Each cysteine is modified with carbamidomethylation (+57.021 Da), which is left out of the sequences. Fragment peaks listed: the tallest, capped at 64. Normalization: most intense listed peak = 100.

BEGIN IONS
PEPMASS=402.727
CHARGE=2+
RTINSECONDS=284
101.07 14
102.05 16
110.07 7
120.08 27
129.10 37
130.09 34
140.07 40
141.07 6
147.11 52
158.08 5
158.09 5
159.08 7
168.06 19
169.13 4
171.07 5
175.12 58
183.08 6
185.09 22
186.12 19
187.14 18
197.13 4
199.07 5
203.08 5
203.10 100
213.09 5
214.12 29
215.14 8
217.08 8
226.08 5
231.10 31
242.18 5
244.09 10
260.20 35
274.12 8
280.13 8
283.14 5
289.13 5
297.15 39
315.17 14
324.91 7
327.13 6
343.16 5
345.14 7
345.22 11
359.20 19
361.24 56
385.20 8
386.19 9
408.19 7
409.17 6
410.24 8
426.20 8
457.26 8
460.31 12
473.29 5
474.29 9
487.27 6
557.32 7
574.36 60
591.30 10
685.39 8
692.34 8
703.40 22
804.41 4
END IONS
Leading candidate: TENVTLK, probability 99%
PTMs: none | Formula: C34H61N9O13 | Explained intensity: 62% | Bond coverage: 6 of 6 | Observed mass: 803.439 Da
Peak labels: imm(E) at 102.05; y1-H2O at 129.10; y1-NH3 at 130.09; y1 at 147.11; NV-CO internal at 186.12; TL-CO internal at 187.14; TL-H2O internal at 197.13; a2 at 203.10; b2-H2O at 213.09; NV internal at 214.12; TL internal at 215.14; EN-H2O internal at 226.08; b2 at 231.10; y2-H2O at 242.18; EN internal at 244.09; y2 at 260.20; NVT-H2O internal at 297.15; NVT internal at 315.17; b3-H2O at 327.13; ENV internal at 343.16; b3 at 345.14; y3 at 361.24; b4-H2O at 426.20; y4 at 460.31; y5-NH3 at 557.32; y5 at 574.36; y6-H2O at 685.39; y6 at 703.40

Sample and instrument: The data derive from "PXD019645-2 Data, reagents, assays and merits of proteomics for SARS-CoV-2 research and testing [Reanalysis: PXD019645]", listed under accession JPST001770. Protein digestion was performed with trypsin. The measurements were made on Orbitrap Fusion Lumos.